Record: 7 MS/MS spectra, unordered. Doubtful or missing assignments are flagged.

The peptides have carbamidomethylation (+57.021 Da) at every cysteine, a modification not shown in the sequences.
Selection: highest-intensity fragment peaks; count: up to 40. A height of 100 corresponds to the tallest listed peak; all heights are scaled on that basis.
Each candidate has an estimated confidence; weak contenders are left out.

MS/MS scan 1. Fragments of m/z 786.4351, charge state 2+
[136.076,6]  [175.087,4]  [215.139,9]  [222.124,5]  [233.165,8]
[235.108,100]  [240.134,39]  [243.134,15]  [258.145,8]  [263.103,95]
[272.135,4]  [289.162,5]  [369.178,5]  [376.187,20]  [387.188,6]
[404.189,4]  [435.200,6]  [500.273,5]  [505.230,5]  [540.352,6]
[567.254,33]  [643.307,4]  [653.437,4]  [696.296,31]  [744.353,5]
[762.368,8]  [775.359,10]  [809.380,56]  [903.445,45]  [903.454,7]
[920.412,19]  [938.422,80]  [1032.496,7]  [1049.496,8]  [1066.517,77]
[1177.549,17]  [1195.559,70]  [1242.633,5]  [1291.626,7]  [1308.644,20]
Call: LGKQIIESGNSDVVL, weak, 40%; else something unlisted, weak, 60%
Neutral mass: 1570.856 Da
Annotated peaks:
[136.076,6](unknown)  [175.087,4](unknown)  [215.139,9](unknown)  [222.124,5](unknown)  [233.165,8](unknown)
[235.108,100](unknown)  [240.134,39](unknown)  [243.134,15](unknown)  [258.145,8](unknown)  [263.103,95](unknown)
[272.135,4](unknown)  [289.162,5](unknown)  [369.178,5](unknown)  [376.187,20](unknown)  [387.188,6](unknown)
[404.189,4](unknown)  [435.200,6](unknown)  [500.273,5](unknown)  [505.230,5](unknown)  [540.352,6](b5)
[567.254,33](unknown)  [643.307,4](unknown)  [653.437,4](b6)  [696.296,31](unknown)  [744.353,5](unknown)
[762.368,8](unknown)  [775.359,10](unknown)  [809.380,56](unknown)  [903.445,45](unknown)  [903.454,7](unknown)
[920.412,19](unknown)  [938.422,80](unknown)  [1032.496,7](unknown)  [1049.496,8](unknown)  [1066.517,77](unknown)
[1177.549,17](unknown)  [1195.559,70](unknown)  [1242.633,5](b12)  [1291.626,7](unknown)  [1308.644,20](unknown)

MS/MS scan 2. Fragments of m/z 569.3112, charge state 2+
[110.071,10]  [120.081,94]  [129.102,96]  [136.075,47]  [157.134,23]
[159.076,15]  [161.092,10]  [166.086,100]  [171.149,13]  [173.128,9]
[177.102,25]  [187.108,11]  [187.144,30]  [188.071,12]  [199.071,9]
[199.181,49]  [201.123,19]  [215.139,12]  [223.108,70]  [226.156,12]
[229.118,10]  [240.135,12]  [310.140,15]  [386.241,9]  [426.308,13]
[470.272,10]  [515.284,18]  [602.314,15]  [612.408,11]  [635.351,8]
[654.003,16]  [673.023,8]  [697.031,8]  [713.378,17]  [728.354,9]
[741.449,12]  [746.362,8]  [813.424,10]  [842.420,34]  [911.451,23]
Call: LIKASVESSGF, very strong, 98%
PTMs: none
Error: +0.1 ppm
Intensity explained: 48%
Neutral mass: 1136.608 Da
Annotated peaks:
[110.071,10](unknown)  [120.081,94](imm F)  [129.102,96](unknown)  [136.075,47](unknown)  [157.134,23](unknown)
[159.076,15](int(AS))  [161.092,10](unknown)  [166.086,100](y1)  [171.149,13](unknown)  [173.128,9](unknown)
[177.102,25](unknown)  [187.108,11](int(SV))  [187.144,30](unknown)  [188.071,12](unknown)  [199.071,9](unknown)
[199.181,49](a2)  [201.123,19](int(VE-CO))  [215.139,12](unknown)  [223.108,70](y2)  [226.156,12](unknown)
[229.118,10](int(VE))  [240.135,12](unknown)  [310.140,15](y3)  [386.241,9](int(KASV))  [426.308,13](b4)
[470.272,10](unknown)  [515.284,18](unknown)  [602.314,15](unknown)  [612.408,11](b6)  [635.351,8](unknown)
[654.003,16](unknown)  [673.023,8](unknown)  [697.031,8](unknown)  [713.378,17](unknown)  [728.354,9](unknown)
[741.449,12](b7)  [746.362,8](unknown)  [813.424,10](unknown)  [842.420,34](unknown)  [911.451,23](y9)

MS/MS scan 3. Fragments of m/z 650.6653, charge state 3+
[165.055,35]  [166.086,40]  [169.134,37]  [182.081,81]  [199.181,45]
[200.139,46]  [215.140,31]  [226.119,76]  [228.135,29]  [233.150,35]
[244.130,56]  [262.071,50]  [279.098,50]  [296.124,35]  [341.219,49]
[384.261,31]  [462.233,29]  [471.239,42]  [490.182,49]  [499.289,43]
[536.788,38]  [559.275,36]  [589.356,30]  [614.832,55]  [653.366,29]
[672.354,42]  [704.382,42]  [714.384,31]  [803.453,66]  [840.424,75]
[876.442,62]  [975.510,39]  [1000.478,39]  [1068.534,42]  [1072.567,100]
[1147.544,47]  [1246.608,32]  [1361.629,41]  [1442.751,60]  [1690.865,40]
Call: AKALDTNNDGFVDKSEIL, very strong, 99%
PTMs: none
Error: -0.1 ppm
Intensity explained: 28%
Neutral mass: 1948.974 Da
Annotated peaks:
[165.055,35](unknown)  [166.086,40](unknown)  [169.134,37](unknown)  [182.081,81](unknown)  [199.181,45](unknown)
[200.139,46](b2)  [215.140,31](unknown)  [226.119,76](unknown)  [228.135,29](unknown)  [233.150,35](unknown)
[244.130,56](unknown)  [262.071,50](unknown)  [279.098,50](unknown)  [296.124,35](unknown)  [341.219,49](unknown)
[384.261,31](b4)  [462.233,29](unknown)  [471.239,42](unknown)  [490.182,49](unknown)  [499.289,43](b5)
[536.788,38](unknown)  [559.275,36](unknown)  [589.356,30](y5)  [614.832,55](unknown)  [653.366,29](unknown)
[672.354,42](unknown)  [704.382,42](y6)  [714.384,31](b7)  [803.453,66](y7)  [840.424,75](y15++)
[876.442,62](unknown)  [975.510,39](unknown)  [1000.478,39](b10)  [1068.534,42](unknown)  [1072.567,100](unknown)
[1147.544,47](b11)  [1246.608,32](b12)  [1361.629,41](b13)  [1442.751,60](unknown)  [1690.865,40](unknown)

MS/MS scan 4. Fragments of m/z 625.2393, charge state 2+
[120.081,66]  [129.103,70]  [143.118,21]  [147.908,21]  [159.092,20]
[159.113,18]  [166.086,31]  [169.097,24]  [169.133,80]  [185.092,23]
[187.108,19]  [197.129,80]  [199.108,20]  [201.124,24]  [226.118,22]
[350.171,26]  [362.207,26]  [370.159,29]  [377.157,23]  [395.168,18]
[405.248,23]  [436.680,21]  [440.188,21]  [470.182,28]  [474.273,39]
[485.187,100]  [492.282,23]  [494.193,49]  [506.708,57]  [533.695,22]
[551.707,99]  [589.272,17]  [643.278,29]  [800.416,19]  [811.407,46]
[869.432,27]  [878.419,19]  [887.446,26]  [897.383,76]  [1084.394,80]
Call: unassigned
Neutral mass: 1248.464 Da

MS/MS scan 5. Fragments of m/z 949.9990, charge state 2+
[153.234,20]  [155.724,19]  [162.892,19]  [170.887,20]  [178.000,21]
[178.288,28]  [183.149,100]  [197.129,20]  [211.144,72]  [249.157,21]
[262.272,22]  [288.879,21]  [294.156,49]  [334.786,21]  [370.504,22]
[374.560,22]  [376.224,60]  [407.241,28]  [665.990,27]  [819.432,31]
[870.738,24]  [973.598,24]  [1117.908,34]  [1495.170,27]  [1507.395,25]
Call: VGHIPTDVFEDTLVPLF, strong, 90%
PTMs: none
Error: +0.5 ppm
Intensity explained: 22%
Neutral mass: 1897.983 Da
Annotated peaks:
[153.234,20](unknown)  [155.724,19](unknown)  [162.892,19](unknown)  [170.887,20](unknown)  [178.000,21](unknown)
[178.288,28](unknown)  [183.149,100](unknown)  [197.129,20](unknown)  [211.144,72](unknown)  [249.157,21](unknown)
[262.272,22](unknown)  [288.879,21](unknown)  [294.156,49](b3)  [334.786,21](unknown)  [370.504,22](unknown)
[374.560,22](unknown)  [376.224,60](y3)  [407.241,28](b4)  [665.990,27](unknown)  [819.432,31](b8)
[870.738,24](unknown)  [973.598,24](unknown)  [1117.908,34](unknown)  [1495.170,27](unknown)  [1507.395,25](unknown)

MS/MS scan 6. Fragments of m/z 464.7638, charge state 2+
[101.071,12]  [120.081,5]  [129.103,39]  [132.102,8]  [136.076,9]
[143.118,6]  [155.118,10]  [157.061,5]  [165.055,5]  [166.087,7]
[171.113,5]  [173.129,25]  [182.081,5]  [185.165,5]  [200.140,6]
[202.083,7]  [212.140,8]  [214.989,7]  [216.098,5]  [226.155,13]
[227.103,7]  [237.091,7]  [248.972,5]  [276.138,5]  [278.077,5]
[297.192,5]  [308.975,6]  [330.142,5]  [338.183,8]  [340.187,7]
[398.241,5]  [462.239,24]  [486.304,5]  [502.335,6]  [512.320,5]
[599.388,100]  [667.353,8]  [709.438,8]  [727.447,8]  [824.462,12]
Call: NSQPTRIL, strong, 90%
PTMs: none
Error: -0.8 ppm
Intensity explained: 35%
Neutral mass: 927.513 Da
Annotated peaks:
[101.071,12](imm Q)  [120.081,5](unknown)  [129.103,39](unknown)  [132.102,8](y1)  [136.076,9](unknown)
[143.118,6](unknown)  [155.118,10](unknown)  [157.061,5](unknown)  [165.055,5](unknown)  [166.087,7](unknown)
[171.113,5](unknown)  [173.129,25](unknown)  [182.081,5](unknown)  [185.165,5](unknown)  [200.140,6](unknown)
[202.083,7](b2)  [212.140,8](unknown)  [214.989,7](unknown)  [216.098,5](unknown)  [226.155,13](unknown)
[227.103,7](unknown)  [237.091,7](unknown)  [248.972,5](unknown)  [276.138,5](unknown)  [278.077,5](unknown)
[297.192,5](unknown)  [308.975,6](unknown)  [330.142,5](b3)  [338.183,8](unknown)  [340.187,7](unknown)
[398.241,5](unknown)  [462.239,24](unknown)  [486.304,5](unknown)  [502.335,6](y4)  [512.320,5](unknown)
[599.388,100](y5)  [667.353,8](unknown)  [709.438,8](y6-H2O)  [727.447,8](y6)  [824.462,12](unknown)

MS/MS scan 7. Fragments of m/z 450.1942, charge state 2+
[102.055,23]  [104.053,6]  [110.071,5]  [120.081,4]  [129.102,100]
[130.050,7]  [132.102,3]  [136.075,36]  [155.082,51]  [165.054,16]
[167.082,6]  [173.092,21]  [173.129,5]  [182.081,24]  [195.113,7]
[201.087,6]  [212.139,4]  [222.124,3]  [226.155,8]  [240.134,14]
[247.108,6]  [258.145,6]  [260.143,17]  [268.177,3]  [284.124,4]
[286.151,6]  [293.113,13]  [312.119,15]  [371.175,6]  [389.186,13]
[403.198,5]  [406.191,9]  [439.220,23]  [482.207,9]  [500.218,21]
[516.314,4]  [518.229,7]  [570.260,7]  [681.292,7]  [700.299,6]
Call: EAEMKEY, strong, 85%; else something unlisted, very weak, 15%
PTMs: none
Error: -0.4 ppm
Intensity explained: 40%
Neutral mass: 898.374 Da
Annotated peaks:
[102.055,23](a1)  [104.053,6](imm M)  [110.071,5](unknown)  [120.081,4](unknown)  [129.102,100](unknown)
[130.050,7](unknown)  [132.102,3](unknown)  [136.075,36](imm Y)  [155.082,51](unknown)  [165.054,16](unknown)
[167.082,6](unknown)  [173.092,21](a2)  [173.129,5](unknown)  [182.081,24](y1)  [195.113,7](unknown)
[201.087,6](b2)  [212.139,4](unknown)  [222.124,3](unknown)  [226.155,8](unknown)  [240.134,14](unknown)
[247.108,6](unknown)  [258.145,6](unknown)  [260.143,17](unknown)  [268.177,3](unknown)  [284.124,4](unknown)
[286.151,6](unknown)  [293.113,13](y2-H2O)  [312.119,15](b3-H2O)  [371.175,6](int(EMK-H2O))  [389.186,13](int(EMK))
[403.198,5](unknown)  [406.191,9](unknown)  [439.220,23](y3)  [482.207,9](unknown)  [500.218,21](unknown)
[516.314,4](unknown)  [518.229,7](int(EMKE))  [570.260,7](y4)  [681.292,7](y5-H2O)  [700.299,6](b6-H2O)

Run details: Sample species: Caenorhabditis elegans. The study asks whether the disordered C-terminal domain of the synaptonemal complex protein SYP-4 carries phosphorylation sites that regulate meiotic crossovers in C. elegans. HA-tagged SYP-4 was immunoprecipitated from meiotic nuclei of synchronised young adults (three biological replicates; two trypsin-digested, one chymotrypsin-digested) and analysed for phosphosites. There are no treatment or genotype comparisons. Enzymatic digestion was performed using chymotrypsin.